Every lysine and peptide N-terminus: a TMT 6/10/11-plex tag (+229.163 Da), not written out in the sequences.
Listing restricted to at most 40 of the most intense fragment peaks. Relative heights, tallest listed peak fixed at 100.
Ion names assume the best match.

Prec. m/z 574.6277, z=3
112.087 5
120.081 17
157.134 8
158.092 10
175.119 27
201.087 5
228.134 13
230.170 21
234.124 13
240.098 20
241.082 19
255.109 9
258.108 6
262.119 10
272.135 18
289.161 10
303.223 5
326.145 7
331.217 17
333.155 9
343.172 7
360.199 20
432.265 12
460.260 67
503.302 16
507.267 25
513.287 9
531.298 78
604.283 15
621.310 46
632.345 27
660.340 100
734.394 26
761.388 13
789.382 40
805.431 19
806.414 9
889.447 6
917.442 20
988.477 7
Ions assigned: {"175.119": "y1 +R", "289.161": "y2 +N", "360.199": "y3 +A", "507.267": "y4 +F", "621.310": "y5 +N", "734.394": "y6 +L", "805.431": "y7 +A", "331.217": "b1 +T", "460.260": "b2 +E", "531.298": "b3 +A", "660.340": "b4 +E", "789.382": "b5 +E", "917.442": "b6 +Q", "988.477": "b7 +A", "158.092": "y1-NH3", "272.135": "y2-NH3", "343.172": "y3-NH3", "604.283": "y5-NH3", "513.287": "b3-H2O", "303.223": "a1", "432.265": "a2", "503.302": "a3", "632.345": "a4", "761.388": "a5", "889.447": "a6", "201.087": "int(EA)", "228.134": "int(LN)", "234.124": "int(NF-CO)", "240.098": "int(EQ-H2O)", "258.108": "int(EQ)", "262.119": "int(NF)", "333.155": "int(NFA)", "112.087": "imm(R-NH3)", "120.081": "imm(F)", "230.170": "intact tag"}
Assignment: TEAEEQALNFANR - 0.99
Chemical formula: C70[13C]4H117N20[15N]O26
Calculated monoisotopic mass: 1720.8583 Da
Precursor error: +1.7 ppm
Matched intensity: 94%
Backbone bonds with an ion: 12 of 12
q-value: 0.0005
From protein: NAD-dependent epimerase/dehydratase domain-containing protein (KIW84_076980, A0A9D4VZ76)
Protein positions: 169-181
Protein's organism: Pisum sativum

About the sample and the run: Sampled organism(s): Lathyrus oleraceus subsp. oleraceus. The sample: material: seed protein isolate. Digestion enzyme: trypsin. Mass spectrometer: Q Exactive. Fragmentation method: HCD.